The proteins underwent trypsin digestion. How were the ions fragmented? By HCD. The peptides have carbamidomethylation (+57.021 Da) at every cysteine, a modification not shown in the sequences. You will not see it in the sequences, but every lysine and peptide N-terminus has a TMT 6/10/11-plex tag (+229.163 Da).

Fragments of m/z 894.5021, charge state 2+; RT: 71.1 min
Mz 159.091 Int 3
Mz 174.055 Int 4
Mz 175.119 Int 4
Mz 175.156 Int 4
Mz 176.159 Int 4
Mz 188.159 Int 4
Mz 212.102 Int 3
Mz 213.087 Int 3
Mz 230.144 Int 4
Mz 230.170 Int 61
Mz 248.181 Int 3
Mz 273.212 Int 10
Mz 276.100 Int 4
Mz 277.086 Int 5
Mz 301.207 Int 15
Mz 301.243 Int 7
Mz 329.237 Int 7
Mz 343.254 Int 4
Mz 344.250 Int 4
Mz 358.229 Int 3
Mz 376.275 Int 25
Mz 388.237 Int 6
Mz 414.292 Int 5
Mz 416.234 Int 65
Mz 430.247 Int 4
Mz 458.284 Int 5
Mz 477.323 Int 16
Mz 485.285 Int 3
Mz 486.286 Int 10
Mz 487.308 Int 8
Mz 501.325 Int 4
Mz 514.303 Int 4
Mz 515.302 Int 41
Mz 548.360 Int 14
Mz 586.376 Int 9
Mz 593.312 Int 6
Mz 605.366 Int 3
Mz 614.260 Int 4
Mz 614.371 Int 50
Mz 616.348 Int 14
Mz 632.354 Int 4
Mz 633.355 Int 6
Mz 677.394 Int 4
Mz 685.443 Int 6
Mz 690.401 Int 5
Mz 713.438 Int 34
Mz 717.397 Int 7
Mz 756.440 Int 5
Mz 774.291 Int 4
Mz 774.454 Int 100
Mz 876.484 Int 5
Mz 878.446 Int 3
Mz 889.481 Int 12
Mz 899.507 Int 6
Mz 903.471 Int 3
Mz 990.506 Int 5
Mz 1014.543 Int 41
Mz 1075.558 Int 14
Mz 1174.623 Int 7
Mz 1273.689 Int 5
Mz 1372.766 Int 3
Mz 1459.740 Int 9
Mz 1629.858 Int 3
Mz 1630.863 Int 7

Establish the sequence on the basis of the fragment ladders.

The precursor is at m/z 894.5021, its charge is 2+, and its neutral mass is 1786.990 Da.

y series, C-terminal end first, starting from the mass of water plus a proton (19.018):
y1 376.275: +357.257 = K(+229.16)
y2 477.323: +101.048 = T
y3 548.360: +71.037 = A
y5 774.454: +226.094 = a gap that fits E + P (order open)
y6 889.481: +115.027 = D
y7 1075.558: +186.077 = W
y8 1174.623: +99.065 = V
y9 1273.689: +99.066 = V
y10 1372.766: +99.077 = V
Subtract the last y ion from the whole peptide (MH+): 415.23 = a gap that fits W, or A + D, or E + G, after taking off the terminal +229.16 (order open)

Series: b; read from: N-terminus; start: a proton (1.007):
b1 301.207: +300.200 = A with the terminal +229.16
b2 416.234: +115.027 = D
b3 515.302: +99.068 = V
b4 614.371: +99.069 = V
b5 713.438: +99.067 = V
b7 1014.543: +301.105 = a gap that fits D + W (order open)

These singly charged ions give only part of the sequence: ADVVVWD{226.094}ATK.

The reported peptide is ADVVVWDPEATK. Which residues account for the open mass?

- PE: calculated 226.095, observed 226.094
Its calculated mass is 1786.987 Da, and the precursor gives 1786.990.

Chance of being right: 99%
Explained peaks: {"159.091": "imm. W", "213.087": "int(DP)", "230.170": "whole tag", "273.212": "a1", "301.207": "b1", "376.275": "y1", "388.237": "a2", "416.234": "b2", "477.323": "y2", "487.308": "a3", "515.302": "b3", "548.360": "y3", "586.376": "a4", "614.371": "b4", "685.443": "a5", "713.438": "b5", "756.440": "y5-H2O", "774.454": "y5", "889.481": "y6", "1014.543": "b7", "1075.558": "y7", "1174.623": "y8", "1273.689": "y9", "1372.766": "y10"}